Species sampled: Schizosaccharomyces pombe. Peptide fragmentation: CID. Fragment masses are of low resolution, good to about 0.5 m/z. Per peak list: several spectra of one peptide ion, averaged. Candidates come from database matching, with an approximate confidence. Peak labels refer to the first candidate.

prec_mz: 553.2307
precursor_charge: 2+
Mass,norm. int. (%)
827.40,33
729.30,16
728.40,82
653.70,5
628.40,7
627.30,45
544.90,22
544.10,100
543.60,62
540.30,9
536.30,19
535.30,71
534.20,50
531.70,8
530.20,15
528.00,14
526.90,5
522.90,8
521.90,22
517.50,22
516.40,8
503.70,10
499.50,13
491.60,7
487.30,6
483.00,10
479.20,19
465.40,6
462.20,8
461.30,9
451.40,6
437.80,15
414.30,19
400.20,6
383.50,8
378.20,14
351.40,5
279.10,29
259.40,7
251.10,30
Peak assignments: 251.10 is a2; 279.10 is b2; 378.20 is b3; 414.30 is y7^2; 461.30 is b4-H2O; 479.20 is b4; 536.30 is b5; 544.10 is parent-H2O^2; 627.30 is y5; 628.40 is y5 isotope; 728.40 is y6; 729.30 is y6 isotope; 827.40 is y7
Proposed sequence: DYVTGEM(ox)M(ox)K
How sure: 99%
Chemical formula: C45H72N10O18S2
Backbone bonds with an ion: 4 of 8
Source protein: Fumarate reductase (osm1, O13755)
Location: 333-341
Order not shown by the fragments: D1-Y2, E6-K9